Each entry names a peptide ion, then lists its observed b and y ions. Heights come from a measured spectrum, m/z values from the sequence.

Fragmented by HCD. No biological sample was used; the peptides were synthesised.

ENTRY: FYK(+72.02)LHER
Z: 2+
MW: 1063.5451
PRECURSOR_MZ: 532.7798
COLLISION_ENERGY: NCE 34
# Mass, intensity, Ion
175.12, 206, y1
277.66, 8, y4 2+
304.16, 149, y2
311.14, 58, b2
377.71, 177, y5 2+
441.22, 414, y3
459.25, 242, y6 2+
511.26, 195, b3
554.30, 734, y4
624.34, 9, b4
754.42, 1000, y5
761.40, 18, b5
890.44, 11, b6
917.48, 338, y6

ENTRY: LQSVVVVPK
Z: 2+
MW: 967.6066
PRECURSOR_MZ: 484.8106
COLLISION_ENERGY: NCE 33
# Mass, intensity, Ion
147.11, 155, y1
242.15, 388, b2
244.17, 1000, y2
329.18, 46, b3
343.23, 237, y3
442.30, 155, y4
527.32, 16, b5
541.37, 140, y5
640.44, 85, y6
727.47, 490, y7
855.53, 51, y8

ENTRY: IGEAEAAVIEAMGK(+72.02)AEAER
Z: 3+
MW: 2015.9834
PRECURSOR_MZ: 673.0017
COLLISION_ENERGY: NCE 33
# Mass, intensity, Ion
175.12, 352, y1
300.16, 114, b3
304.16, 82, y2
371.19, 180, b4
375.20, 286, y3
482.23, 65, y8 2+
500.24, 54, b5
504.24, 217, y4
571.27, 78, b6
575.28, 577, y5
642.31, 205, b7
741.38, 388, b8
775.39, 188, y6
832.42, 1000, y7
854.46, 97, b9
963.46, 369, y8
983.50, 98, b10
1034.49, 274, y9
1054.54, 69, b11
1163.54, 220, y10
1276.62, 111, y11

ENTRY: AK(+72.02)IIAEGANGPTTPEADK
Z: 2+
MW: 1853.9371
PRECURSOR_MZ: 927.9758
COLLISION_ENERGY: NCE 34
# Mass, intensity, Ion
147.11, 43, y1
262.14, 65, y2
272.16, 1000, b2
333.18, 117, y3
385.24, 638, b3
498.33, 64, b4
559.27, 700, y5
569.37, 31, b5
660.32, 89, y6
755.43, 24, b7
761.37, 20, y7
858.42, 162, y8
915.44, 248, y9
1029.48, 210, y10
1100.52, 91, y11
1157.54, 326, y12
1286.59, 194, y13
1357.62, 282, y14
1470.71, 186, y15
1583.79, 39, y16

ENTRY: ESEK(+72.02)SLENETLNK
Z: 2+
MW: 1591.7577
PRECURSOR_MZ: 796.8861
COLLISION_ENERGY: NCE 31
# Mass, intensity, Ion
147.11, 403, y1
217.08, 147, b2
261.16, 614, y2
346.12, 64, b3
374.24, 281, y3
438.20, 12, b7 2+
475.29, 289, y4
480.75, 5, y8 2+
546.24, 87, b4
604.33, 154, y5
624.33, 136, y10 2+
633.27, 94, b5
666.81, 12, b11 2+
688.85, 8, y11 2+
718.37, 397, y6
732.36, 4, y12 2+
847.42, 529, y7
875.40, 5, b7
960.50, 364, y8
989.44, 5, b8
1047.53, 1000, y9
1247.65, 141, y10
1376.69, 20, y11
1446.66, 5, b12